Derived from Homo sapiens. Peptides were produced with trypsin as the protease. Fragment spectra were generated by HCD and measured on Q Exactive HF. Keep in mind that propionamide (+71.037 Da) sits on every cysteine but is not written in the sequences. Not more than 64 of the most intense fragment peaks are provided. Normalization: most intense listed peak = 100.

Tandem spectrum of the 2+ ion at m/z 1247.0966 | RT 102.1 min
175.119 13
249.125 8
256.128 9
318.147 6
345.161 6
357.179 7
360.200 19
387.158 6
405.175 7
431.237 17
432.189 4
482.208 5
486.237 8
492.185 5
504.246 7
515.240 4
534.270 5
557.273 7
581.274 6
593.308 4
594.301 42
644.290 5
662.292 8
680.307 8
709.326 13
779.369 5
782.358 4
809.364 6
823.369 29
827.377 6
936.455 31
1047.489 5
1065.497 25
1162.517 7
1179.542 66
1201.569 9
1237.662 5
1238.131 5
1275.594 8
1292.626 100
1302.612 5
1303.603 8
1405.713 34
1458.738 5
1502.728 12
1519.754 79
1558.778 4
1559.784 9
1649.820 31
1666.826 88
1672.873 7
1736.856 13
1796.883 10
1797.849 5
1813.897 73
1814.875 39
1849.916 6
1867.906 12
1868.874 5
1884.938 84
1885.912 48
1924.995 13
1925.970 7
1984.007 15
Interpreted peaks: y1 = 175.12, b2 = 249.13, b3-H2O = 318.15, CVA internal = 345.16, LNE internal = 357.18, y3 = 360.20, y4 = 431.24, SCVA internal = 432.19, y10-H2O 2+ = 581.27, y5 = 594.30, b6-H2O = 662.29, b6 = 680.31, y6 = 709.33, b7-H2O = 809.36, y7 = 823.37, b7 = 827.38, y8 = 936.46, y9-H2O = 1047.49, y9 = 1065.50, y10-NH3 = 1162.52, y10 = 1179.54, b10 = 1201.57, y11-NH3 = 1275.59, y11 = 1292.63, y12 = 1405.71, y13-NH3 = 1502.73, y13 = 1519.75, y14 = 1666.83, y15-NH3 = 1796.88, y15 = 1813.90, y16-NH3 = 1867.91, y16 = 1884.94, y17 = 1984.01
Candidates, best first: {"FTSCVAFFNILNELNDYAGQR": 0.99}
Modifications: only the fixed ones | Elemental formula: C112H165N29O34S | Theoretical neutral mass: 2492.1794 Da | Protein match: Formin-binding protein 1-like (FNBP1L, Q5T0N5) | Residues the ladder does not order: F1-T2, S3-C4, G19-Q20